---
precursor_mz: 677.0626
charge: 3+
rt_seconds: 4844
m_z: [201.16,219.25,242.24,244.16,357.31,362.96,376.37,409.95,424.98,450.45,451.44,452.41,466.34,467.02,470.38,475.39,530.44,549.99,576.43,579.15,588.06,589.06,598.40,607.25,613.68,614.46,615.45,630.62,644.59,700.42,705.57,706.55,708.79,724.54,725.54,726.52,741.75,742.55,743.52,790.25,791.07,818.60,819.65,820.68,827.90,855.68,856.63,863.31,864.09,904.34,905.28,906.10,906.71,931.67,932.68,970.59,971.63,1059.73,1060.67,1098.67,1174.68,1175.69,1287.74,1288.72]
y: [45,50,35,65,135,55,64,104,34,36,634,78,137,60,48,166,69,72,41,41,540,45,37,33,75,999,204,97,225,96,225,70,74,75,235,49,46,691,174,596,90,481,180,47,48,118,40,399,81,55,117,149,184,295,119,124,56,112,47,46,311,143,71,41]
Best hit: [+304.2054]-AVTEILQDIQYK[+304.2054]
ID confidence: 0.99
Not ruled out: none
Theoretical neutral mass: 2028.1717 Da; Precursor mass error: -2.8 ppm; Explained intensity: 77%; From protein: Carbonic anhydrase-related protein (Ca8, Q5PPN4); Neutral mass: 2028.166 Da
What each peak is:
ion	m/z
b1	376.37
b5^2	409.95
y1	451.44
y1 iso1	452.41
b6^2	466.34
b2	475.39
b7^2	530.44
y6^2	549.99
b3	576.43
b8^2	588.06
y2	614.46
y2 iso1	615.45
b9^2	644.59
b4	705.57
b4 iso1	706.55
y3-H2O	724.54
y3-NH3	725.54
y3-NH3 iso1	726.52
y3	742.55
y3 iso1	743.52
b11^2	790.25
b5	818.60
b5 iso1	819.65
y4	855.68
y4 iso1	856.63
b6	931.67
b6 iso1	932.68
y5	970.59
y5 iso1	971.63
b7	1059.73
b7 iso1	1060.67
y6	1098.67
b8	1174.68
b8 iso1	1175.69
b9	1287.74
b9 iso1	1288.72

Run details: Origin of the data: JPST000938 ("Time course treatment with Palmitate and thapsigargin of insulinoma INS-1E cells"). The sample is from Rattus rattus. Sample details: material: INS-1E insulinoma cells; strain: INS-1E. Digestion was done with trypsin. Note that the data were acquired on LTQ Orbitrap Velos with CID fragmentation. Fragment m/z values are accurate only to about 0.5.